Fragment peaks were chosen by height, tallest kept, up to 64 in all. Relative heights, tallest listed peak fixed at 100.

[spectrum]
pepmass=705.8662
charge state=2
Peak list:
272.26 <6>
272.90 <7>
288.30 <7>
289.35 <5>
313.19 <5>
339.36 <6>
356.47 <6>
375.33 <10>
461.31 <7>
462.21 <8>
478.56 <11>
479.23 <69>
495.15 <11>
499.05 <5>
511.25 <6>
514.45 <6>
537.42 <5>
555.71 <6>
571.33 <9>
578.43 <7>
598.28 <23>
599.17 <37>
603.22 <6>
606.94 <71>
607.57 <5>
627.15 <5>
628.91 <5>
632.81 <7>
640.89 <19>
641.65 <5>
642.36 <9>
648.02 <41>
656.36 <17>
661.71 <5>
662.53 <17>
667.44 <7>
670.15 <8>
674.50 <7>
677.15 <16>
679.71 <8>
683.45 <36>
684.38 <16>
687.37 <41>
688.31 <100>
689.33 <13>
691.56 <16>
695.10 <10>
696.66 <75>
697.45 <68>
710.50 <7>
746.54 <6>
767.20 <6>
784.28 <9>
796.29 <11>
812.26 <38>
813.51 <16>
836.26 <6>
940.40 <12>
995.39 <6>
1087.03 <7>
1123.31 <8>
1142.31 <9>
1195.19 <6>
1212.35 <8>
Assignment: VVANSK[Oxidation]ESYELR
ID confidence: almost certain, 99%
Modified residues: oxidation on K6
Formula: C60H99N17O22
Calculated monoisotopic mass: 1409.7151 Da
Intensity explained: 24%
Cleavages seen: 8 of 11
Protein match: Large ribosomal subunit protein eL22 (RPL22, P35268)
Position in protein: 102-113
Protein's organism: Homo sapiens
Observed mass: 1409.718 Da
Order taken from the database: S8-E10, L11-R12
Annotation: 288.30 [y2], 514.45 [y8(2+)], 571.33 [y9(2+)], 598.28 [b6-17], 606.94 [y10(2+)], 656.36 [y11(2+)], 667.44 [y5], 696.66 [parent-18(2+)], 796.29 [y6], 940.40 [y7], 1212.35 [y10]

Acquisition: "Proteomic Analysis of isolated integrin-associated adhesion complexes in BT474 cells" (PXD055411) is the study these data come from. Sample organism: Homo sapiens. Experimental condition: strain: BT474; material: isolated integrin-associated adhesion complexes. Instrument of acquisition: LTQ FT. Low-resolution MS/MS; allow 0.5 m/z on fragment masses.